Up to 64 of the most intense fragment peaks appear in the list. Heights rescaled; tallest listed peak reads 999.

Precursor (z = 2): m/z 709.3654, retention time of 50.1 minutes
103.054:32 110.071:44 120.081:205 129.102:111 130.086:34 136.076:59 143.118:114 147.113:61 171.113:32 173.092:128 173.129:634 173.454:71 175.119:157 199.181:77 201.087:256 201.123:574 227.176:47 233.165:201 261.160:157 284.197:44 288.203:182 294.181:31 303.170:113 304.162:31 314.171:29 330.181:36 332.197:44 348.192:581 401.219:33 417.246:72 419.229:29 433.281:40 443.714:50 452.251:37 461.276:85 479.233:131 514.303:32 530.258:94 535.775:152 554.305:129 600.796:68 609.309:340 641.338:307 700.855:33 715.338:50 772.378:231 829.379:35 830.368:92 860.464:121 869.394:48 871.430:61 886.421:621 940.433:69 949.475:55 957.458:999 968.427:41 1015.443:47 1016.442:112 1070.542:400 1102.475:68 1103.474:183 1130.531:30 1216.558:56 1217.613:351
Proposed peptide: SIFLANMSHEIR
Match confidence: confident
Error: -1.5 ppm; Bond coverage: 10 of 11; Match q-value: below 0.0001; Observed mass: 1416.716 Da; Order not shown by the fragments: S1-I2
Marked peaks: 110.071 immonium H | 120.081 immonium F | 173.129 a2 | 175.119 y1 | 201.123 b2 | 233.165 internal-IF-CO | 261.160 internal-IF | 288.203 y2 | 330.181 b3-H2O | 332.197 internal-FLA | 348.192 b3 | 417.246 y3 | 433.281 a4 | 443.714 y7++ | 461.276 b4 | 479.233 y8++ | 514.303 b5-H2O | 535.775 y9++ | 554.305 y4 | 600.796 y10-NH3++ | 609.309 y10++ | 641.338 y5 | 700.855 p-NH3++ | 772.378 y6 | 869.394 y7-NH3 | 886.421 y7 | 940.433 y8-NH3 | 957.458 y8 | 1070.542 y9 | 1130.531 b10 | 1217.613 y10

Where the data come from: Species listed for the study: Sulfurospirillum multivorans and Sulfurospirillum cavolei NBRC 109482. Sample details: material: cells; extract: crude extract, short SDS gel cleanup. Enzyme used for proteolysis: trypsin. Instrument used: Orbitrap Fusion. Fragmentation used: HCD.